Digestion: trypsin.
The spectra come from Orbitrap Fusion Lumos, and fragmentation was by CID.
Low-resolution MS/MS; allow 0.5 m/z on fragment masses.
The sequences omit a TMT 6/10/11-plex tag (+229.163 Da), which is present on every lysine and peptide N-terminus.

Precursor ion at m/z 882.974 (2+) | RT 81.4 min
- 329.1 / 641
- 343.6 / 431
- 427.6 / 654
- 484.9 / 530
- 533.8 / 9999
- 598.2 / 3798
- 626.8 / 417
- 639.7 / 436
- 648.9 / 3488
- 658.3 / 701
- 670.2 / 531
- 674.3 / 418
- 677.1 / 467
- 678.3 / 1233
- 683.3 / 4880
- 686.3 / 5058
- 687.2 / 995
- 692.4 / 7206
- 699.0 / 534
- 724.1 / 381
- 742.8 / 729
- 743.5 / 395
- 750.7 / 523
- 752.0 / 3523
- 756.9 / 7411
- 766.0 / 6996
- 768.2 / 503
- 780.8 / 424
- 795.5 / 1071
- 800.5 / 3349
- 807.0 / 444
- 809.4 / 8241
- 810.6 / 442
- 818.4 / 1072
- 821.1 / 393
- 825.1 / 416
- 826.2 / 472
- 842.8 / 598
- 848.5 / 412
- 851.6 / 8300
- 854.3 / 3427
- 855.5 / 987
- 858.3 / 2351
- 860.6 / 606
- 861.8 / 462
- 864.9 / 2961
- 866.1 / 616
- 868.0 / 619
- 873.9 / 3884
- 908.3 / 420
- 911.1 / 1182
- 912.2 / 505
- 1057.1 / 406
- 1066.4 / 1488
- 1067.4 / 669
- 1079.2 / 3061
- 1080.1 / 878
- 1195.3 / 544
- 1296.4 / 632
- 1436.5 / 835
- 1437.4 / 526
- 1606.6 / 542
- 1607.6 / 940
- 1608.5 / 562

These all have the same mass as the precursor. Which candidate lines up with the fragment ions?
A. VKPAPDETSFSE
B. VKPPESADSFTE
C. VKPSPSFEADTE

Candidate A.

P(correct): 0.99
Labelled peaks: 329.1 b1 | 533.8 b6++ | 598.2 b7++ | 648.9 b8++ | 658.3 a2 | 686.3 b2 | 687.2 b2 isotope | 692.4 b9++ | 699.0 y6 | 766.0 b10++ | 809.4 b11++ | 854.3 b4 | 873.9 prec-H2O++ | 911.1 y8 | 912.2 y8 isotope | 1066.4 b6 | 1067.4 b6 isotope | 1079.2 y10 | 1080.1 y10 isotope | 1195.3 b7 | 1296.4 b8 | 1436.5 y11 | 1437.4 y11 isotope